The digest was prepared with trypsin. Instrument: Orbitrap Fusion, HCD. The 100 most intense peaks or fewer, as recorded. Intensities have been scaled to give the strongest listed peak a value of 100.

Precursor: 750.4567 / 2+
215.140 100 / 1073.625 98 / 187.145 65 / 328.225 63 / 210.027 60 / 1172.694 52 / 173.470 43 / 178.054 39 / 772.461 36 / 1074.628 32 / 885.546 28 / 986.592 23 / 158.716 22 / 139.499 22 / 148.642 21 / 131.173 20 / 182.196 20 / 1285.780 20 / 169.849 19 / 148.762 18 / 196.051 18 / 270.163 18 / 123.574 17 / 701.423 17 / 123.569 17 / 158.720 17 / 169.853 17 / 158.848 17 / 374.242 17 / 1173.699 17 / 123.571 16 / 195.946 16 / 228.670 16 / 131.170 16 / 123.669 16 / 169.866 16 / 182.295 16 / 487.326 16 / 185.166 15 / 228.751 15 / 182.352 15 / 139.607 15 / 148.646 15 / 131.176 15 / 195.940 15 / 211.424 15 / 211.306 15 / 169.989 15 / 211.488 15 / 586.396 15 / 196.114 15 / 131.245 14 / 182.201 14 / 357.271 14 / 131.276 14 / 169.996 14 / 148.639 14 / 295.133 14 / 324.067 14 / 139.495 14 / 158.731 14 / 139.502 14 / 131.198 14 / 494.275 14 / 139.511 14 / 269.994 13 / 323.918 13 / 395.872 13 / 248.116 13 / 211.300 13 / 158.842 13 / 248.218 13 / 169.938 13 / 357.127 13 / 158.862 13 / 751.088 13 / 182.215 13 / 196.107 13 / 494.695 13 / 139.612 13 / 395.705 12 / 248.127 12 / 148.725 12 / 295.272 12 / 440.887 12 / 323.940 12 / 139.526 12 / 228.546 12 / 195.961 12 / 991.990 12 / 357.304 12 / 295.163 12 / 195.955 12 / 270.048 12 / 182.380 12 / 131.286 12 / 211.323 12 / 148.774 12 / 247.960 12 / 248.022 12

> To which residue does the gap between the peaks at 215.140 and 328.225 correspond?
The peaks are 113.085 apart, matching leucine or isoleucine (L/I) with residue mass 113.084.

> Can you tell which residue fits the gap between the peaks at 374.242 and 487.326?
Delta = 113.084; match: leucine or isoleucine (L/I) (residue mass 113.084).

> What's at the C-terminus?
Lysine, K.

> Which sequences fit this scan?
#1 TLLVSTLADVLNLK, near certain

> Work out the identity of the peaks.
215.14 is b2, 1073.63 is y10, 187.15 is a2, 328.23 is b3, 1172.69 is y11, 772.46 is y7, 1074.63 is y10 M+1, 885.55 is y8, 986.59 is y9, 1285.78 is y12, 701.42 is y6, 374.24 is y3, 1173.70 is y11 M+1, 487.33 is y4, 586.40 is y5

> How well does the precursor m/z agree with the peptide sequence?
Calculated m/z 750.4558 implies an error of +1.2 ppm.

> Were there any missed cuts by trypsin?
None.